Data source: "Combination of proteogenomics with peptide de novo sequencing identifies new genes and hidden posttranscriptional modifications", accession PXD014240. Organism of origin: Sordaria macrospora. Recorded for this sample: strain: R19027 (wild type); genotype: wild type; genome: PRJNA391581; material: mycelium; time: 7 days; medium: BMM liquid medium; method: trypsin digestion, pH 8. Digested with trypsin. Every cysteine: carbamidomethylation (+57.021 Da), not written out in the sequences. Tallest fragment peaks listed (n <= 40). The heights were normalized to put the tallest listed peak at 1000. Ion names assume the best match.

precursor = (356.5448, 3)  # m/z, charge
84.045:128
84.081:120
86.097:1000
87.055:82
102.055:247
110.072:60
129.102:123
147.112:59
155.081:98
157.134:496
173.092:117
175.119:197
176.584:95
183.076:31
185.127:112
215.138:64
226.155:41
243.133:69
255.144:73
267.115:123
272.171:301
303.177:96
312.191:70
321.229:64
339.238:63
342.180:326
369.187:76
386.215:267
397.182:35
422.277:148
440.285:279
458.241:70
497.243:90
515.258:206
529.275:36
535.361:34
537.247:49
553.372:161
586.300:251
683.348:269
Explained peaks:
175.119 y(1)
272.171 y(2)
386.215 y(3)
515.258 y(4)
226.155 b(2)
339.238 b(3)
440.285 b(4)
553.372 b(5)
255.144 y(2)-NH3
369.187 y(3)-NH3
497.243 y(4)-H2O
321.229 b(3)-H2O
422.277 b(4)-H2O
535.361 b(5)-H2O
215.138 int. LT
243.133 int. LE
312.191 int. PLT
84.045 immonium E-H2O
84.081 immonium K-NH3
86.097 immonium L/I
87.055 immonium N
102.055 immonium E
Hits:
1) KPLTLENPR | secure
Elemental formula: C47H82N14O14
Precursor error: -0.9 ppm
Matched intensity: 61%
Bond coverage: 7 of 8
Observed mass: 1066.613 Da